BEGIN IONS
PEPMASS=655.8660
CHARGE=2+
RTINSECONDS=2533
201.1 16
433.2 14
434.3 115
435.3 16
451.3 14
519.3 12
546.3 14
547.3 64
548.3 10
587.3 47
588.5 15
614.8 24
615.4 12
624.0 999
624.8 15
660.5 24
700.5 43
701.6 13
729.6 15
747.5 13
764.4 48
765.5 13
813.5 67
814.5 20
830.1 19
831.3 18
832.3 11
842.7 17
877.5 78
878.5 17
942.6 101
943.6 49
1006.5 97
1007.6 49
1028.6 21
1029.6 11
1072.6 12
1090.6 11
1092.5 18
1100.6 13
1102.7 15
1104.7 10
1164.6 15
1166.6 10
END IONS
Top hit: (itraq8)-EIISLM(ox)ER
ID confidence: 99%
Formula: C49[13C]7H99N14[15N]O18S; Precursor mass error: -3.4 ppm; Matched intensity: 16%; Bond coverage: 4 of 7; Protein match: Receptor-interacting serine/threonine-protein kinase 1 (Ripk1, A6J7H3); Neutral mass: 1309.717 Da; Residues whose order the peaks leave open: S4-M6, E7-R8
Annotated peaks: [(434.3, "b1+"), (877.5, "y7+"), (1007.6, "b6+"), (764.4, "y6+"), (660.5, "b3+"), (878.5, "y7+ 13C"), (435.3, "b1+ 13C"), (765.5, "y6+ 13C")]

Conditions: The sample material stems from Rattus rattus. Recorded for this sample: material: INS-1E insulinoma cells; strain: INS-1E. Protein cleavage by trypsin. Instrument used: LTQ Orbitrap Velos. Fragmentation used: CID. The fragment scans are low resolution (about ±0.5 m/z).